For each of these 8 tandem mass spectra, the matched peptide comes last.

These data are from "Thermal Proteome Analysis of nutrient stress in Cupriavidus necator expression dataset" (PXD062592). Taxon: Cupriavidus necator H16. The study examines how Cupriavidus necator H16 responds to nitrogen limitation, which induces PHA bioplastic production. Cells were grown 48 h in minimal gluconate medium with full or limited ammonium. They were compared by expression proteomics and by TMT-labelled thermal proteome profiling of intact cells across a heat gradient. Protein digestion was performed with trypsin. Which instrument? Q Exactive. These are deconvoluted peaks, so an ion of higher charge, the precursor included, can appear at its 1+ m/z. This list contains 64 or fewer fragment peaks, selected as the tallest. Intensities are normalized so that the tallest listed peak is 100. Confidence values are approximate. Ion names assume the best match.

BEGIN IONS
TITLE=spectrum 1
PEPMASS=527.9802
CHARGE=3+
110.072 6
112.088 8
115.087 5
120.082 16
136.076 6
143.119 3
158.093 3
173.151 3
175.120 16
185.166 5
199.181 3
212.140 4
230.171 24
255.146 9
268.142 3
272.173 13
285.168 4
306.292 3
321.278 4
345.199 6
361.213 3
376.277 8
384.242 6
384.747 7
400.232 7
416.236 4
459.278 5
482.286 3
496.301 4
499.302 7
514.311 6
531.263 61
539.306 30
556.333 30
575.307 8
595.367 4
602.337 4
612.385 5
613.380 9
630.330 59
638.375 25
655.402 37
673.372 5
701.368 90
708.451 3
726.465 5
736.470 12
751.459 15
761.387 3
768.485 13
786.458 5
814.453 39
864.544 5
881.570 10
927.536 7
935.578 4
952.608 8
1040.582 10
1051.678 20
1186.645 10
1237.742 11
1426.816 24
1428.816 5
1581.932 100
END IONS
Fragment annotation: imm(R-NH3) at 112.088; y1-NH3+ at 158.093; y1+ at 175.120; tag ion at 230.171; y2-NH3+ at 255.146; y2+ at 272.173; internal-GAR at 285.168; b1+ at 345.199; y7++ at 384.747; b2+ at 416.236; y4-NH3+ at 482.286; b3+ at 531.263; y5-NH3+ at 539.306; y5+ at 556.333; a4+ at 602.337; b4+ at 630.330; y6-NH3+ at 638.375; y6+ at 655.402; a5+ at 673.372; b5+ at 701.368; y7-NH3+ at 751.459; y7+ at 768.485; a6+ at 786.458; b6+ at 814.453; y8-NH3+ at 864.544; y8+ at 881.570; b7+ at 927.536; y9-NH3+ at 935.578; y9+ at 952.608; y10+ at 1051.678; y12+ at 1237.742; precursor+ at 1581.932
Best hit: [+229.1629]-DADVALLVGARPR
Confidence in the match: 0.99
Other possibilities: nothing close
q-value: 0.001

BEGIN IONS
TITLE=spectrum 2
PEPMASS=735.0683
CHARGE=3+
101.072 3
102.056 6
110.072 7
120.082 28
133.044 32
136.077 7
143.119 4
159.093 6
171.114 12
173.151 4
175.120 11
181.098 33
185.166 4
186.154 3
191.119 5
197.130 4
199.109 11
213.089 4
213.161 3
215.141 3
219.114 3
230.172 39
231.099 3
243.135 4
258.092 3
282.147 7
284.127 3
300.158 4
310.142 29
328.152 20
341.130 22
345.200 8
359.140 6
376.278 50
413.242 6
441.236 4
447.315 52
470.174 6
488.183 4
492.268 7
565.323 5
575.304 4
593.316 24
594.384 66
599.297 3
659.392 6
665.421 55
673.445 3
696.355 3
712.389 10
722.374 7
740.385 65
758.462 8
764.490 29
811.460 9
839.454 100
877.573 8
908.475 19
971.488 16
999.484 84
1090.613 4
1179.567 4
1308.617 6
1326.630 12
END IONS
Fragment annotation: imm(E) at 102.056; imm(F) at 120.082; imm(C(cam)) at 133.044; internal-VA-CO at 143.119; internal-VA at 171.114; internal-PT-H2O at 181.098; internal-IV-CO at 185.166; internal-AF-CO at 191.119; internal-PT at 199.109; internal-TE-H2O at 213.089; internal-IV at 213.161; internal-EI-CO at 215.141; internal-AF at 219.114; tag ion at 230.172; internal-TE at 231.099; internal-EI at 243.135; internal-C[+57.0215]P at 258.092; internal-PTE-H2O at 310.142; internal-PTE at 328.152; internal-C[+57.0215]PT-H2O at 341.130; b1+ at 345.200; internal-C[+57.0215]PT at 359.140; y1+ at 376.278; internal-EIVA at 413.242; internal-PTEI at 441.236; y2+ at 447.315; internal-C[+57.0215]PTE at 488.183; b2+ at 492.268; a3+ at 565.323; b3-H2O+ at 575.304; b3+ at 593.316; y3+ at 594.384; y4+ at 665.421; a4+ at 712.389; b4-H2O+ at 722.374; b4+ at 740.385; y5+ at 764.490; a5+ at 811.460; b5+ at 839.454; y6+ at 877.573; a6+ at 971.488; b6+ at 999.484; b8-H2O+ at 1179.567; b9-H2O+ at 1308.617; b9+ at 1326.630
Best hit: [+229.1629]-DFTFVC[+57.0215]PTEIVAFAK[+229.1629]
Confidence in the match: 0.99
Other possibilities: nothing close
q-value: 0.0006

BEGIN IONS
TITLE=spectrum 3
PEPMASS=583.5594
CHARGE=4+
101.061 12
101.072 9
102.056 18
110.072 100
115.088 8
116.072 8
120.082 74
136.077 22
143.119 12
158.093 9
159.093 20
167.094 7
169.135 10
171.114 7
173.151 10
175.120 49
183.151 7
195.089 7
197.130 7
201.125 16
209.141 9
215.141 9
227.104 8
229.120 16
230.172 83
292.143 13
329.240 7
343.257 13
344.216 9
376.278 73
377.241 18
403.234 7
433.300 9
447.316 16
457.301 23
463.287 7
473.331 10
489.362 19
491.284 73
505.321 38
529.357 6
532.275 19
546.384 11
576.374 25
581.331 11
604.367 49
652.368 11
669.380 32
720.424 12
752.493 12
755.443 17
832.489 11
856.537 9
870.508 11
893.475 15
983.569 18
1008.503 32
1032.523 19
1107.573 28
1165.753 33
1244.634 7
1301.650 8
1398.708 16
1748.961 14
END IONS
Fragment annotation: imm(E) at 102.056; imm(H) at 110.072; imm(F) at 120.082; y1-NH3+ at 158.093; internal-GH-CO at 167.094; y1+ at 175.120; internal-GH at 195.089; internal-TI-H2O at 197.130; internal-ID-CO at 201.125; internal-TI at 215.141; internal-ID at 229.120; tag ion at 230.172; internal-PGH at 292.143; b1+ at 377.241; y3+ at 403.234; a2+ at 463.287; b2+ at 491.284; y4+ at 532.275; a3+ at 576.374; b3+ at 604.367; b5+ at 832.489; y7+ at 893.475; y8+ at 1008.503; y9+ at 1107.573; y10+ at 1244.634; y11+ at 1301.650; y12+ at 1398.708
Best hit: [+229.1629]-FNIIDTPGHVDFTIEVER
Confidence in the match: 0.99
Other possibilities: nothing close
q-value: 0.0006

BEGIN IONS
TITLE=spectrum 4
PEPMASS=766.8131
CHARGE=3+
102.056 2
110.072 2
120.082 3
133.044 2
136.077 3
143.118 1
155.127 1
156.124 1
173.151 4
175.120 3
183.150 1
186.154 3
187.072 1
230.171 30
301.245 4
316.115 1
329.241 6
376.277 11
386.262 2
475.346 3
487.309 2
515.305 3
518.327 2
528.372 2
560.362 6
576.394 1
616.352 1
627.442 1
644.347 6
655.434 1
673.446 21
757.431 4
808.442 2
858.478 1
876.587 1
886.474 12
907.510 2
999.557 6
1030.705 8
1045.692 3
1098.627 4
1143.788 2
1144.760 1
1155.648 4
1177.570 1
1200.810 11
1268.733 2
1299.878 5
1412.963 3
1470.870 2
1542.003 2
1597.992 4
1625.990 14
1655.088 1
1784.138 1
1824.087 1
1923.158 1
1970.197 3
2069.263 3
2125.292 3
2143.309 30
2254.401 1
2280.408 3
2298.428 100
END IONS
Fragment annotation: imm(E) at 102.056; tag ion at 230.171; a1+ at 301.245; internal-GEE at 316.115; b1+ at 329.241; y1+ at 376.277; b2+ at 386.262; y2+ at 475.346; a3+ at 487.309; b3+ at 515.305; internal-GIK[+229.1629] at 528.372; y3+ at 576.394; a4+ at 616.352; internal-VGIK[+229.1629] at 627.442; b4+ at 644.347; y4-H2O+ at 655.434; y4+ at 673.446; b5+ at 757.431; a6+ at 858.478; b6+ at 886.474; b7+ at 999.557; y5+ at 1030.705; b8+ at 1098.627; y6+ at 1143.788; b9+ at 1155.648; y7+ at 1200.810; b10+ at 1268.733; y8+ at 1299.878; y9+ at 1412.963; y10+ at 1542.003; a11+ at 1597.992; b11+ at 1625.990; y11+ at 1655.088; y12+ at 1784.138; b13+ at 1824.087; b14+ at 1923.158; y14+ at 1970.197; precursor+ at 2298.428
Best hit: [+229.1629]-VGEEIEIVGIK[+229.1629]PTVK[+229.1629]
Confidence in the match: 0.99
Other possibilities: nothing close
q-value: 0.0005

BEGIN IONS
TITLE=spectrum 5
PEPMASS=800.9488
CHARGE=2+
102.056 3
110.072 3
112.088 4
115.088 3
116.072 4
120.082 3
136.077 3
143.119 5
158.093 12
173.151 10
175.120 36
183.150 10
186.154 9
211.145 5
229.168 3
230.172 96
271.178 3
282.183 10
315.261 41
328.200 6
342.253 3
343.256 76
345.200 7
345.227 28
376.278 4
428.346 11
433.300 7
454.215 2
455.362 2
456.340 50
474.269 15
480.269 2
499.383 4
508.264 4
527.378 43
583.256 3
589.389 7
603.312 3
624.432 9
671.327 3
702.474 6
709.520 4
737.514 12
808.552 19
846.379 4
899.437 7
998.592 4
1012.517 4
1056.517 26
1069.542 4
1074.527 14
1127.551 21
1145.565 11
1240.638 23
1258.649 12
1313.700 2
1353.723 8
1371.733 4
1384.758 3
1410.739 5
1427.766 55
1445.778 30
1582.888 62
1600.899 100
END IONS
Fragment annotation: imm(E) at 102.056; imm(Y) at 136.077; tag ion at 230.172; b1+ at 345.200; y1+ at 376.278; y2+ at 433.300; a2+ at 480.269; b2+ at 508.264; y4+ at 589.389; b3+ at 671.327; y5+ at 702.474; b5+ at 899.437; b6+ at 1012.517; b7+ at 1069.542; precursor+ at 1600.899
Best hit: [+229.1629]-DYYEVLGVGK[+229.1629]
Confidence in the match: 0.90
Other possibilities: nothing close
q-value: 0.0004

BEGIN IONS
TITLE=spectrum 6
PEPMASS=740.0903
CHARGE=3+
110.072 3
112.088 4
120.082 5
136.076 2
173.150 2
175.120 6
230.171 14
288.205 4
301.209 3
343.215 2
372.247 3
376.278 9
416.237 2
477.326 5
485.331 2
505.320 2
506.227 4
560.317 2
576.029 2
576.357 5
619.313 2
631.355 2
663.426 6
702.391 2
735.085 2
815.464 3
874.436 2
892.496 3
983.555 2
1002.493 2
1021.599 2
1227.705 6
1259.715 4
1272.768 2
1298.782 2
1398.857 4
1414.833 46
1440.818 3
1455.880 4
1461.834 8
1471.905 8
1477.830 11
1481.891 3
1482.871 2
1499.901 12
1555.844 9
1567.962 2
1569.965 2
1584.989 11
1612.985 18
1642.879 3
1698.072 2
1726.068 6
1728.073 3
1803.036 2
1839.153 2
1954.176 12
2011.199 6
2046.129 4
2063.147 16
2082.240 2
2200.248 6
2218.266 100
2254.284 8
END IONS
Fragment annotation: imm(R-NH3) at 112.088; imm(F) at 120.082; tag ion at 230.171; b4++ at 343.215; y1+ at 376.278; b2+ at 416.237; y2+ at 477.326; y4+ at 663.426; b5-NH3+ at 815.464; y6+ at 892.496; b7-NH3+ at 983.555; b9+ at 1227.705; b11+ at 1440.818; b12+ at 1555.844; b13+ at 1642.879; y14+ at 1803.036; precursor+ at 2218.266
Best hit: [+229.1629]-GELRFPAINVNDSVTK[+229.1629]
Confidence in the match: 0.90
Other possibilities: nothing close
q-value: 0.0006

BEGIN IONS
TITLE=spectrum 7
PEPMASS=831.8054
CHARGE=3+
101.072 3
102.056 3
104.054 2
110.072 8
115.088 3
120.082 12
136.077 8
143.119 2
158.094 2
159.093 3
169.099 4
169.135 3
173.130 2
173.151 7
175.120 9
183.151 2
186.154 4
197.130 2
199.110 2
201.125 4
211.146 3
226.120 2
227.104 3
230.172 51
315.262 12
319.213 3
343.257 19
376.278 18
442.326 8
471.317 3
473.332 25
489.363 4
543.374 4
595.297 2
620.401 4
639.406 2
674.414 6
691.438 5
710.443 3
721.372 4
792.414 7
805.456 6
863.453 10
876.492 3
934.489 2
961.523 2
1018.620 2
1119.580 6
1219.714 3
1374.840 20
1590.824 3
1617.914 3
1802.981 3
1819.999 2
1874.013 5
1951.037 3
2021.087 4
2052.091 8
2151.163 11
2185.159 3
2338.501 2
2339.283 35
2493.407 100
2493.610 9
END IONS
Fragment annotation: imm(M) at 104.054; imm(F) at 120.082; tag ion at 230.172; a1+ at 315.262; b1+ at 343.257; y1+ at 376.278; b2+ at 442.326; y2+ at 473.332; b3+ at 543.374; y3+ at 620.401; b4+ at 674.414; y4+ at 691.438; b5+ at 805.456; b6+ at 876.492; y7+ at 1018.620; b9+ at 1119.580; y10+ at 1374.840; b13+ at 1590.824; y13+ at 1617.914; b15+ at 1802.981; y15+ at 1819.999; b16+ at 1874.013; y16+ at 1951.037; b17+ at 2021.087; y17+ at 2052.091; y18+ at 2151.163; precursor+ at 2493.407
Best hit: [+229.1629]-IVTMMAGADSIRDVIAFPK[+229.1629]
Confidence in the match: 0.99
Other possibilities: nothing close
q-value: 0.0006

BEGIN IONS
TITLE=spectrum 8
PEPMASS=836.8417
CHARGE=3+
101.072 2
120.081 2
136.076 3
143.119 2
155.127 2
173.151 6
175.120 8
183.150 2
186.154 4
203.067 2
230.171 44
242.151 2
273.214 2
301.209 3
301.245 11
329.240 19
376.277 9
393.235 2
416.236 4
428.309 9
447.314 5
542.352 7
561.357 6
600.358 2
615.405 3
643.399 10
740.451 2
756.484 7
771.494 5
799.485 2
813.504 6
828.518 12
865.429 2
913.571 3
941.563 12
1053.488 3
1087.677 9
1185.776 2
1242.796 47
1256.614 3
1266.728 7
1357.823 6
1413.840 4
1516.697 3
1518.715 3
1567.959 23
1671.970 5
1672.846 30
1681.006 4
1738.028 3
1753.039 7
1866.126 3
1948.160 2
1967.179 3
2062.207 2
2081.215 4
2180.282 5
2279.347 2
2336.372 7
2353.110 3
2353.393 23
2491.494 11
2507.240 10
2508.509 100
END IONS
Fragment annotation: imm(Q) at 101.072; tag ion at 230.171; a1+ at 301.245; b1+ at 329.240; y1+ at 376.277; b2+ at 428.309; y2+ at 447.314; b3+ at 542.352; y3+ at 561.357; a4+ at 615.405; b4+ at 643.399; internal-PIDGK[+229.1629] at 740.451; b5+ at 756.484; y5+ at 771.494; b6+ at 813.504; y6+ at 828.518; a7+ at 913.571; b7+ at 941.563; y7+ at 1185.776; y8+ at 1242.796; b10+ at 1266.728; y9+ at 1357.823; y11+ at 1567.959; b12+ at 1681.006; b13+ at 1738.028; y13+ at 1753.039; y14+ at 1866.126; b15+ at 1948.160; y15+ at 1967.179; b16+ at 2062.207; y16+ at 2081.215; y17+ at 2180.282; precursor+ at 2508.509
Best hit: [+229.1629]-VVNTLGQPIDGK[+229.1629]GPINAK[+229.1629]
Confidence in the match: 0.99
Other possibilities: nothing close
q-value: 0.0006